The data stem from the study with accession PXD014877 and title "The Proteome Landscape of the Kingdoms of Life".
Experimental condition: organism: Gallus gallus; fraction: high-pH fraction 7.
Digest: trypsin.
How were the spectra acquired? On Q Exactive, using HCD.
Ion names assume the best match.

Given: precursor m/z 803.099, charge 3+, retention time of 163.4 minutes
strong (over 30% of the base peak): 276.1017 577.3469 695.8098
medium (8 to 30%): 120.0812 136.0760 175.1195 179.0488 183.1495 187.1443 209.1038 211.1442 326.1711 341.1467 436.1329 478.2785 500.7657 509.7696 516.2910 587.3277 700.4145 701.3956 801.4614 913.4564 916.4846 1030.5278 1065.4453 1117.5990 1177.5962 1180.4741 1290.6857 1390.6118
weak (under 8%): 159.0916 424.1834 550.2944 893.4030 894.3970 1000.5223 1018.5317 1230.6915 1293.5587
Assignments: 120.08 -> F immonium | 175.12 -> y1 | 209.10 -> b2 | 341.15 -> internal PQD | 478.28 -> b5 | 500.77 -> b10-H2O++ | 509.77 -> b10++ | 516.29 -> y4 | 550.29 -> b11-H2O++ | 577.35 -> b6 | 587.33 -> y5 | 700.41 -> y6 | 801.46 -> y7 | 916.48 -> y8 | 1000.52 -> b10-H2O | 1018.53 -> b10 | 1030.53 -> y9 | 1117.60 -> b11 | 1177.60 -> y10 | 1230.69 -> b12 | 1290.69 -> y11
Interpretation: AHIGVVPQDTVLFNDTIANNIR (99%)
Molecular formula: C106H171N31O33
Monoisotopic mass: 2406.2656 Da
Bond coverage: 13 of 21
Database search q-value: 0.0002
Protein match: ATP-binding cassette sub-family B member 6 (ABCB6, A0A8V0ZQQ4)
Taxon: Gallus gallus
Measured neutral mass: 2406.275 Da
Order not shown by the fragments: A1-H2, I3-V5, P7-T10, N19-I21
Likely interfering peptide: TIPLDGDFFC(cam)YTR (2+), giving 893.40 -> y6 | 1065.45 -> y8 | 1180.47 -> y9 | 1293.56 -> y10 | 1390.61 -> y11